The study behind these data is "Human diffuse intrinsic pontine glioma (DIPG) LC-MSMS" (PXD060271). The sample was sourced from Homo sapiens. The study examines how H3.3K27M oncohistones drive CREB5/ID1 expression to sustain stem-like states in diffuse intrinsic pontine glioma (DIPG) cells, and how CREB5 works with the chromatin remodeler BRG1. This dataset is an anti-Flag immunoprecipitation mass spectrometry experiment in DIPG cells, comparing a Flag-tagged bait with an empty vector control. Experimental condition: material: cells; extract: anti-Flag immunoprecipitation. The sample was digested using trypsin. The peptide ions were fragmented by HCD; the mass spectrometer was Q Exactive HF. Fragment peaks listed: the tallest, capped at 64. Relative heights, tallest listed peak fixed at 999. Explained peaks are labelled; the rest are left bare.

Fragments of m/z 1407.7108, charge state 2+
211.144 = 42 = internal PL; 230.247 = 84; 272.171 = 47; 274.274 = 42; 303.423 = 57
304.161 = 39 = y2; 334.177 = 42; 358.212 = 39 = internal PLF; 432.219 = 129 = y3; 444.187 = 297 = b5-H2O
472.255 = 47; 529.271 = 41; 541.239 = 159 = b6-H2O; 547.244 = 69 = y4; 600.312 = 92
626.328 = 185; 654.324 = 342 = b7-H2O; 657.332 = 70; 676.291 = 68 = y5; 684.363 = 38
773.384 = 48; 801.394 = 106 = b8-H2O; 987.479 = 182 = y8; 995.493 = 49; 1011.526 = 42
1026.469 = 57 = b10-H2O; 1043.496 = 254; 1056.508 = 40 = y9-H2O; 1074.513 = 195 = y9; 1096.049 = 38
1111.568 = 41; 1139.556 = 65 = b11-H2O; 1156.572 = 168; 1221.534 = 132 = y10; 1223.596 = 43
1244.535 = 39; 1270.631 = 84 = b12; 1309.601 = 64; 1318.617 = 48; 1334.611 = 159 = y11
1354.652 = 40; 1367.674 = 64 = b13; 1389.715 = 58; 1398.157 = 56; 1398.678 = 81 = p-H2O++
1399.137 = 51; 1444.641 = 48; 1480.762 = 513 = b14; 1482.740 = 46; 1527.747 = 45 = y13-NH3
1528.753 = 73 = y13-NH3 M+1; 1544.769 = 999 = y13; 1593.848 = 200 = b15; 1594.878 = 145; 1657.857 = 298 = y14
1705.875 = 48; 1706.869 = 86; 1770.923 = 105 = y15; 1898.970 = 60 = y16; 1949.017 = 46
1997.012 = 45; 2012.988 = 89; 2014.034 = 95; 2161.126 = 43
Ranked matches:
1. EFGAGPLFN(-nh3)QILPLLM(ox)SPTLEDQER (confidence 70%)
2. EFGAGPLFNQ(-nh3)ILPLLM(ox)SPTLEDQER (confidence 5%)
3. anything else (confidence 25%)
The peaks do not settle the modification site.
Measured neutral mass: 2813.407 Da